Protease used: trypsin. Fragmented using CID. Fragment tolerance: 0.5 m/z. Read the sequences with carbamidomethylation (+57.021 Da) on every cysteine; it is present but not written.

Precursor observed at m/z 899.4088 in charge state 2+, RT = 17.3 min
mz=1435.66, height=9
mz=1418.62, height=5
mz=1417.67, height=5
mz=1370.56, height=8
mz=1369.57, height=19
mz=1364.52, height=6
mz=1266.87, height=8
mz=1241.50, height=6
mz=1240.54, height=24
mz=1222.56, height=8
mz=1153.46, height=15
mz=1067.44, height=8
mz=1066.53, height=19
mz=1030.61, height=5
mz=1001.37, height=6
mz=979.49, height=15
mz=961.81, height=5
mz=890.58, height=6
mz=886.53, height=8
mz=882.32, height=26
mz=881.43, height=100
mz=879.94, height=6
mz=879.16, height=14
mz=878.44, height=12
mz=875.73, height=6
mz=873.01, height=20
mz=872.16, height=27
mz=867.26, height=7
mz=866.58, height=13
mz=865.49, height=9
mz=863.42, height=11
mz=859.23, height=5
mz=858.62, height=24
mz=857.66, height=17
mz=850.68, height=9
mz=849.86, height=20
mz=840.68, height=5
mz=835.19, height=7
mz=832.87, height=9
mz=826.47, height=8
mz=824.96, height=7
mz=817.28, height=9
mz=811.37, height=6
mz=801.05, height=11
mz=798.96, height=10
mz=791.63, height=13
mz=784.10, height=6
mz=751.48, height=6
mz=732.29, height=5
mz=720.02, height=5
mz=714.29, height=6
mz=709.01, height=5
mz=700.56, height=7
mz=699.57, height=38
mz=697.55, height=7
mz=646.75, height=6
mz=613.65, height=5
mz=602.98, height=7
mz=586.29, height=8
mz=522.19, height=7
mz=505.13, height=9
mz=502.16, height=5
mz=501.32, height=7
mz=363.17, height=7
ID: ASAQAESSSTSNTAAASEK [99%]
Mods: none
Elemental formula: C69H116N22O34
Precursor mass error: +0.3 ppm
Share of listed intensity explained: 25%
Backbone bonds with an ion: 10 of 18
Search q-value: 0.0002
Fragment ions: 363.17 is y3; 505.13 is y5; 714.29 is b8-H2O; 732.29 is b8; 878.44 is y9; 890.58 is precursor-H2O^2+; 979.49 is y10; 1066.53 is y11; 1067.44 is y11 M+1; 1153.46 is y12; 1222.56 is b13; 1240.54 is y13; 1241.50 is y13 M+1; 1364.52 is b15; 1369.57 is y14; 1370.56 is y14 M+1; 1417.67 is b16-H2O; 1435.66 is b16